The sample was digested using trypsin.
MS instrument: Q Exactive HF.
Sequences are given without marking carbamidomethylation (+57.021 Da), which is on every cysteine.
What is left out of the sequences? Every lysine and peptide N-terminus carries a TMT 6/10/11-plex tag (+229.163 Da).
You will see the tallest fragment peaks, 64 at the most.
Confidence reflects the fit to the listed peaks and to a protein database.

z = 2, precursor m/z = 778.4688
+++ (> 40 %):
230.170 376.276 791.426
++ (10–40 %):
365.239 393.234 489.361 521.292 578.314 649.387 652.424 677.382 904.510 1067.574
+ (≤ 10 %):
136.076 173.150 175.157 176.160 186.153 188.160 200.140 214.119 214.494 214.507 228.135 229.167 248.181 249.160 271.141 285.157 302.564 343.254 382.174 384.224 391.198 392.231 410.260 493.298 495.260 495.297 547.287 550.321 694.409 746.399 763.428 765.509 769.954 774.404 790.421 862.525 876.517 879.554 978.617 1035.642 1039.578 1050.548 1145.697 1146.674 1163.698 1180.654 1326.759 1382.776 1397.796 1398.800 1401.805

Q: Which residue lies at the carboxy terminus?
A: It is lysine (K).

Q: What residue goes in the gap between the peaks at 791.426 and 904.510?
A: gap=113.084; residue=leucine or isoleucine (L/I); residue mass=113.084

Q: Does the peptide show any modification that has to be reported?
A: No, nothing to report.

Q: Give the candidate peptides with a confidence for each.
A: YQGVNLYIK
Conf.: high, 99%

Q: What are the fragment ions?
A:
- y1, 376.276
- y2, 489.361
- y3, 652.424
- y4, 765.509
- y5, 879.554
- y6, 978.617
- y7, 1035.642
- y8, 1163.698
- b1, 393.234
- b2, 521.292
- b3, 578.314
- b4, 677.382
- b5, 791.426
- b6, 904.510
- b7, 1067.574
- b8, 1180.654
- y5-17, 862.525
- y8-17, 1146.674
- b5-17, 774.404
- b7-17, 1050.548
- a1, 365.239
- a2, 493.298
- a3, 550.321
- a4, 649.387
- a5, 763.428
- a6, 876.517
- a7, 1039.578
- precursor-17(2+), 769.954
- int NL-28, 200.140
- int VN, 214.119
- int NL, 228.135
- int GVN, 271.141
- int QGV, 285.157
- int GVNL, 384.224
- int NLY, 391.198
- imm. Y, 136.076
- intact tag, 230.170

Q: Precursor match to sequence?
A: From the calculated m/z, 778.4661, an error of +3.5 ppm follows.

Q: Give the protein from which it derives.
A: Polyadenylate-binding protein (Pabpc4, Q6PHQ9), residues 291 to 299.

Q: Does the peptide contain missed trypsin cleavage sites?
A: None.

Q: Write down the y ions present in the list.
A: y1, y2, y3, y4, y5, y6, y7 and y8.